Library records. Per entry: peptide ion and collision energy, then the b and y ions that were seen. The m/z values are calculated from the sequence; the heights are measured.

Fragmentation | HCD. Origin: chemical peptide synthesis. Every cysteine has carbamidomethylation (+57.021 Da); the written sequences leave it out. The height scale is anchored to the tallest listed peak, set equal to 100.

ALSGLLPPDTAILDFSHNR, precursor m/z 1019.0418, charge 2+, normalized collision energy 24
m/z:175.119; rel_int:1; annotation:y1
m/z:329.182; rel_int:4; annotation:b4
m/z:442.266; rel_int:34; annotation:b5
m/z:513.253; rel_int:3; annotation:y4
m/z:555.350; rel_int:28; annotation:b6
m/z:652.403; rel_int:2; annotation:b7
m/z:660.321; rel_int:6; annotation:y5
m/z:741.870; rel_int:100; annotation:y13^2+
m/z:775.348; rel_int:3; annotation:y6
m/z:798.412; rel_int:14; annotation:y14^2+
m/z:883.465; rel_int:3; annotation:y16^2+
m/z:888.432; rel_int:2; annotation:y7
m/z:926.981; rel_int:3; annotation:y17^2+
m/z:965.530; rel_int:1; annotation:b10
m/z:1001.516; rel_int:3; annotation:y8
m/z:1173.601; rel_int:4; annotation:y10
m/z:1288.628; rel_int:2; annotation:y11
m/z:1385.681; rel_int:6; annotation:y12
m/z:1482.734; rel_int:97; annotation:y13
m/z:1595.818; rel_int:5; annotation:y14

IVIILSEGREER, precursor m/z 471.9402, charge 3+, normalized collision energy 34
m/z:175.119; rel_int:15; annotation:y1
m/z:213.160; rel_int:23; annotation:b2
m/z:304.162; rel_int:15; annotation:y2
m/z:323.667; rel_int:10; annotation:y5^2+
m/z:326.244; rel_int:5; annotation:b3
m/z:388.188; rel_int:2; annotation:y6^2+
m/z:431.704; rel_int:11; annotation:y7^2+
m/z:433.204; rel_int:2; annotation:y3
m/z:488.246; rel_int:21; annotation:y8^2+
m/z:544.788; rel_int:37; annotation:y9^2+
m/z:601.330; rel_int:100; annotation:y10^2+
m/z:646.327; rel_int:2; annotation:y5
m/z:650.865; rel_int:25; annotation:y11^2+
m/z:862.401; rel_int:3; annotation:y7
m/z:975.485; rel_int:2; annotation:y8

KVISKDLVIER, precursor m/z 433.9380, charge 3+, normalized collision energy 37
m/z:175.119; rel_int:61; annotation:y1
m/z:228.171; rel_int:4; annotation:b2
m/z:304.162; rel_int:25; annotation:y2
m/z:336.208; rel_int:2; annotation:b6^2+
m/z:341.255; rel_int:6; annotation:b3
m/z:417.246; rel_int:100; annotation:y3
m/z:428.287; rel_int:8; annotation:b4
m/z:436.764; rel_int:7; annotation:y7^2+
m/z:480.280; rel_int:6; annotation:y8^2+
m/z:516.314; rel_int:84; annotation:y4
m/z:536.822; rel_int:4; annotation:y9^2+
m/z:556.382; rel_int:2; annotation:b5
m/z:629.398; rel_int:64; annotation:y5
m/z:671.409; rel_int:6; annotation:b6
m/z:744.425; rel_int:71; annotation:y6
m/z:784.493; rel_int:1; annotation:b7
m/z:872.520; rel_int:16; annotation:y7
m/z:959.552; rel_int:43; annotation:y8
m/z:1072.636; rel_int:2; annotation:y9

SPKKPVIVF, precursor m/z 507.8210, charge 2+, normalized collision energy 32
m/z:166.086; rel_int:100; annotation:y1
m/z:185.092; rel_int:19; annotation:b2
m/z:265.155; rel_int:75; annotation:y2
m/z:313.187; rel_int:13; annotation:b3
m/z:319.205; rel_int:7; annotation:b6^2+
m/z:375.747; rel_int:50; annotation:b7^2+
m/z:425.281; rel_int:50; annotation:b8^2+
m/z:441.282; rel_int:21; annotation:b4
m/z:464.305; rel_int:13; annotation:y8^2+
m/z:574.360; rel_int:4; annotation:y5
m/z:637.403; rel_int:40; annotation:b6
m/z:702.455; rel_int:8; annotation:y6
m/z:750.487; rel_int:84; annotation:b7
m/z:830.550; rel_int:10; annotation:y7
m/z:849.556; rel_int:17; annotation:b8

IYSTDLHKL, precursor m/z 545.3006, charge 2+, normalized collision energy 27
m/z:260.197; rel_int:7; annotation:y2
m/z:277.155; rel_int:24; annotation:b2
m/z:364.187; rel_int:4; annotation:b3
m/z:397.256; rel_int:7; annotation:y3
m/z:407.227; rel_int:6; annotation:y7^2+
m/z:479.753; rel_int:4; annotation:b8^2+
m/z:488.759; rel_int:21; annotation:y8^2+
m/z:510.340; rel_int:5; annotation:y4
m/z:580.261; rel_int:1; annotation:b5
m/z:625.367; rel_int:4; annotation:y5
m/z:726.414; rel_int:10; annotation:y6
m/z:813.446; rel_int:100; annotation:y7
m/z:830.404; rel_int:2; annotation:b7
m/z:958.499; rel_int:5; annotation:b8
m/z:976.510; rel_int:36; annotation:y8

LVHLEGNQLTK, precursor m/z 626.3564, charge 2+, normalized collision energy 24
m/z:147.113; rel_int:3; annotation:y1
m/z:213.160; rel_int:2; annotation:b2
m/z:248.160; rel_int:5; annotation:y2
m/z:350.219; rel_int:22; annotation:b3
m/z:361.245; rel_int:2; annotation:y3
m/z:463.303; rel_int:7; annotation:b4
m/z:520.280; rel_int:100; annotation:y9^2+
m/z:553.304; rel_int:1; annotation:b10^2+
m/z:569.814; rel_int:8; annotation:y10^2+
m/z:592.345; rel_int:5; annotation:b5
m/z:660.367; rel_int:9; annotation:y6
m/z:789.410; rel_int:16; annotation:y7
m/z:891.468; rel_int:2; annotation:b8
m/z:902.494; rel_int:18; annotation:y8
m/z:1004.552; rel_int:3; annotation:b9
m/z:1039.553; rel_int:6; annotation:y9
m/z:1105.600; rel_int:2; annotation:b10

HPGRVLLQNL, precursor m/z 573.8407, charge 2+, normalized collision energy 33
m/z:132.102; rel_int:9; annotation:y1
m/z:235.119; rel_int:31; annotation:b2
m/z:246.145; rel_int:8; annotation:y2
m/z:330.701; rel_int:4; annotation:b6^2+
m/z:374.203; rel_int:3; annotation:y3
m/z:387.243; rel_int:4; annotation:b7^2+
m/z:428.274; rel_int:3; annotation:y7^2+
m/z:448.242; rel_int:2; annotation:b4
m/z:451.272; rel_int:12; annotation:b8^2+
m/z:487.287; rel_int:2; annotation:y4
m/z:505.311; rel_int:7; annotation:y9^2+
m/z:508.293; rel_int:20; annotation:b9^2+
m/z:660.394; rel_int:5; annotation:b6
m/z:773.478; rel_int:9; annotation:b7
m/z:855.541; rel_int:2; annotation:y7
m/z:901.537; rel_int:10; annotation:b8
m/z:912.562; rel_int:23; annotation:y8
m/z:1009.615; rel_int:100; annotation:y9
m/z:1015.580; rel_int:2; annotation:b9

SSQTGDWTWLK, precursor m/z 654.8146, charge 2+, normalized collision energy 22
m/z:147.113; rel_int:21; annotation:y1
m/z:175.071; rel_int:15; annotation:b2
m/z:260.197; rel_int:19; annotation:y2
m/z:303.130; rel_int:15; annotation:b3
m/z:404.178; rel_int:40; annotation:b4
m/z:446.276; rel_int:16; annotation:y3
m/z:461.199; rel_int:4; annotation:b5
m/z:547.324; rel_int:19; annotation:y4
m/z:567.783; rel_int:64; annotation:y9^2+
m/z:576.226; rel_int:6; annotation:b6
m/z:611.299; rel_int:13; annotation:y10^2+
m/z:733.403; rel_int:18; annotation:y5
m/z:762.305; rel_int:3; annotation:b7
m/z:848.430; rel_int:16; annotation:y6
m/z:863.353; rel_int:4; annotation:b8
m/z:905.452; rel_int:83; annotation:y7
m/z:1006.499; rel_int:100; annotation:y8
m/z:1049.432; rel_int:3; annotation:b9
m/z:1134.558; rel_int:14; annotation:y9
m/z:1162.516; rel_int:8; annotation:b10